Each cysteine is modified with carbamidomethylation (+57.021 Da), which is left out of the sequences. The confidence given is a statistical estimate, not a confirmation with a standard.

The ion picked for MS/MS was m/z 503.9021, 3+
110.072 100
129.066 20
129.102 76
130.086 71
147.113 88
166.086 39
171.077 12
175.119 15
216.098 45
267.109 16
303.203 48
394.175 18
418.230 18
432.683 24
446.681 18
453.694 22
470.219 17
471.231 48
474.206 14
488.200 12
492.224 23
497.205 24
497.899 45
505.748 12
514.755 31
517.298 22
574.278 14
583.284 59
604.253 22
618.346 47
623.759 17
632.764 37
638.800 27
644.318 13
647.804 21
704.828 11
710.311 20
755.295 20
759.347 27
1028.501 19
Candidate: TNEHGSEHTVDGVK - firm
Molecular formula: C61H96N20O25; Calculated monoisotopic mass: 1508.6855 Da; Error: -0.7 ppm; Share of listed intensity explained: 76%; Bond coverage: 11 of 13; Protein: Carbonic anhydrase 1 (CA1, P00915); Location: 101-114; Precursor neutral mass: 1508.684 Da; Residues the ladder does not order: G5-E7
Fragment assignments:
110.072,imm. H
129.102,y1-H2O
130.086,y1-NH3
147.113,y1
216.098,b2
267.109,internal EH
303.203,y3
418.230,y4
446.681,b8²⁺
470.219,y13³⁺
488.200,b9-H2O²⁺
497.205,b9²⁺
497.899,parent-H2O³⁺
505.748,y10-H2O²⁺
514.755,y10²⁺
517.298,y5
574.278,y11-H2O²⁺
583.284,y11²⁺
604.253,b11²⁺
618.346,y6
623.759,b12-H2O²⁺
632.764,b12²⁺
638.800,y12-H2O²⁺
647.804,y12²⁺
704.828,y13²⁺
755.295,b7
1028.501,y10

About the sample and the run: Material from Homo sapiens was analysed. Conditions of this sample: material: blood plasma. Fragmentation mode: HCD.